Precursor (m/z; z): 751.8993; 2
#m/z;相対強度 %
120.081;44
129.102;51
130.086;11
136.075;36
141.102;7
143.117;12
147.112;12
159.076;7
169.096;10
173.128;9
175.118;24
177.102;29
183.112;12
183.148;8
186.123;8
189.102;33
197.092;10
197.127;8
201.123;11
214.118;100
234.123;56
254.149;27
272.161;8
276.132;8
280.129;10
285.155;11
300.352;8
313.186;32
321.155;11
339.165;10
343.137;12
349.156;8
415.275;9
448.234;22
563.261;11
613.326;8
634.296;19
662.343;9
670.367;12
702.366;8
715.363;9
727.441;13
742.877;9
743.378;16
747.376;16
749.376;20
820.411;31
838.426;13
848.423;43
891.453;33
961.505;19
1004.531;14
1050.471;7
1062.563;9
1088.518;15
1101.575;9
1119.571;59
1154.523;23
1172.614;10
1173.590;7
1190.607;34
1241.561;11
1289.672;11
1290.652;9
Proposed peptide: VNVAGTLTLADVC(pam)R (75%); else other (25%)
Assigned peaks:
y1 175.118
a2 186.123
b2-17 197.092
b2 214.118
internal GTL-18 254.149
internal GTL 272.161
internal NVA 285.155
b3 313.186
y3 448.234
y4 563.261
y5 634.296
y13(2+) 702.366
parent-17(2+) 743.378
y6 747.376
y7 848.423
y8 961.505
y9 1062.563
y10-18 1101.575
y10 1119.571
y11-18 1172.614
y11-17 1173.590
y11 1190.607
y12 1289.672

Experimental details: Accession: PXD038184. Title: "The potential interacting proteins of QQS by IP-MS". Species sampled: Arabidopsis thaliana. The sample: material: anthers; time: flower stage 12-15; extract: immunoprecipitate. The proteins were cleaved with trypsin. Fragment spectra were generated by HCD and measured on LTQ.